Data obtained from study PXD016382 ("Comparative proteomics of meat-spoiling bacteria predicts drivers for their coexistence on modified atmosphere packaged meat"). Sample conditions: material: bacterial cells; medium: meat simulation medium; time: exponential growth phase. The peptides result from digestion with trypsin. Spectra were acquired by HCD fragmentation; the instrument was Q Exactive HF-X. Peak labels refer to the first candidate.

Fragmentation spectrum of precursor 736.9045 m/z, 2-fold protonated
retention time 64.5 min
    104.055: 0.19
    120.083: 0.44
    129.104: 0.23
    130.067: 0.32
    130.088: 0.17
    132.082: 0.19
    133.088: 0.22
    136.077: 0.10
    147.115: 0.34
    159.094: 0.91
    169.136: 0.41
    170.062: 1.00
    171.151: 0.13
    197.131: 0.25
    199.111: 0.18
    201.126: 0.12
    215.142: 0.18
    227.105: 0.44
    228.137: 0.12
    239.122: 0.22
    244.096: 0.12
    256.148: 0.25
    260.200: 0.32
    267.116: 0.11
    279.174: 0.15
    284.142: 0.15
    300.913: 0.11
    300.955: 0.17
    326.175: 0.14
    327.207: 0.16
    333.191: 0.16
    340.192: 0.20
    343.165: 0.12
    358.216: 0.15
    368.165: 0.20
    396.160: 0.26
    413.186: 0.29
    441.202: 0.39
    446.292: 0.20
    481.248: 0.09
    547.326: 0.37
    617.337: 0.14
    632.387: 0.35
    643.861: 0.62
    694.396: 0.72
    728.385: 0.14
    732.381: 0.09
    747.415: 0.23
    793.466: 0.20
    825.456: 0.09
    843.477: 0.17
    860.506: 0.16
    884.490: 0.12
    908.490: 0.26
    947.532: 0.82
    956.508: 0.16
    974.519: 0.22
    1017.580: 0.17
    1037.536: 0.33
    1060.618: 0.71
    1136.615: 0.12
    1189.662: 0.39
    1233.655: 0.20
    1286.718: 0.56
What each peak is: y1-H2O+ 129.104; y1-NH3+ 130.088; y1+ 147.115; Imm-W 159.094; a2+ 256.148; y2+ 260.200; b2+ 284.142; int. PEI 340.192; b3+ 413.186; y5+ 632.387; y11++ 643.861; prec-NH3++ 728.385; y6+ 747.415; y7-NH3+ 843.477; y7+ 860.506; y8+ 947.532; y9+ 1060.618; y10+ 1189.662; y11+ 1286.718
Assignment: WPEISLDWSVLK
Certainty: 0.99
Mods: none | Precursor error: +15.8 ppm | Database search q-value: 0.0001 | Precursor neutral mass: 1471.794 Da | Order not shown by the fragments: W8-V10